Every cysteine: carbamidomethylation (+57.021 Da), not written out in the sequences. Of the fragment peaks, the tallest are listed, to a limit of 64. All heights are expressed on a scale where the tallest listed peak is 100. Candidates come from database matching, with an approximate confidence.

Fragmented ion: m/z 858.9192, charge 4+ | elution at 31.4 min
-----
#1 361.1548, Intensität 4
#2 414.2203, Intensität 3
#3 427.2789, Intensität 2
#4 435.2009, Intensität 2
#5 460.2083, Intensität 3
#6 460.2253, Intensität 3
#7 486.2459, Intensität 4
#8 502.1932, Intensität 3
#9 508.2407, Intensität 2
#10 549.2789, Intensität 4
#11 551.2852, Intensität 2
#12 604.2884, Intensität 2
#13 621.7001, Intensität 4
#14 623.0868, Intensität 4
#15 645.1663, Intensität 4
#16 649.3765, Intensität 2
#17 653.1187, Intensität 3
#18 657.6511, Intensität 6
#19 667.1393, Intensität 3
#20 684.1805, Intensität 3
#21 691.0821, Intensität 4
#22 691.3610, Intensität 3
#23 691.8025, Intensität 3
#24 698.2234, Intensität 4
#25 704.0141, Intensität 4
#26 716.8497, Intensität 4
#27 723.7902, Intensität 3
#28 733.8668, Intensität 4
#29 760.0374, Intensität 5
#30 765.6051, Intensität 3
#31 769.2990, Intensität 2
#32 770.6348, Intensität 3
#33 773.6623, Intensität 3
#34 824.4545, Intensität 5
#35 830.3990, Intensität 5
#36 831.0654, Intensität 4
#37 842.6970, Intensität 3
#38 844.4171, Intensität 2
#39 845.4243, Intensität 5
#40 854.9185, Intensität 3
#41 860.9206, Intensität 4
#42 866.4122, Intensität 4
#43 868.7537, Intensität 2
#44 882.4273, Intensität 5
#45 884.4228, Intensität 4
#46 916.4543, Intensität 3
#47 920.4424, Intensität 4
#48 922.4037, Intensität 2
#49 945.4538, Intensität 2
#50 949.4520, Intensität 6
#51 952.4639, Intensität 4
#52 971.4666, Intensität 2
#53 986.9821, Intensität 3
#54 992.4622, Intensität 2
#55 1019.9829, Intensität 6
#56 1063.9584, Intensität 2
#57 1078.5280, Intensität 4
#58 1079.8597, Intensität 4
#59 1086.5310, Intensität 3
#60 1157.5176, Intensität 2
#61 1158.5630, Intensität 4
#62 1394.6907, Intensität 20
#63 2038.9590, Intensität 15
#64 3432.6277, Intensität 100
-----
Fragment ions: 361.1548 = b4, 460.2253 = b5, 657.6511 = y19^3, 844.4171 = y8, 945.4538 = b9, 1019.9829 = b20^2, 1157.5176 = b11, 1394.6907 = y13, 2038.9590 = b20, 3432.6277 = precursor
Ranked matches:
* AMASVKPMEPDPAHAPEAHAPPQEVSPDEALGR [60%]
* another sequence or form [40%]

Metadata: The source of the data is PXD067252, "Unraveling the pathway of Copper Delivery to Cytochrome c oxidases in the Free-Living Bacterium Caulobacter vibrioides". Derived from Caulobacter vibrioides NA1000. The study examines how Caulobacter vibrioides delivers copper to its aa3-type and cbb3-type cytochrome c oxidases, including the roles of the FixI ATPase, the PccA chaperone, CtaG and the outer membrane receptor TccA. Label-free proteomics compared whole-cell proteomes of wild type and Cu-trafficking or oxidase mutants, and of cells grown aerobically or microaerobically in PYE medium. The sample: strain: NA1000; material: whole cells. For digestion, trypsin was used. The instrument was timsTOF Pro.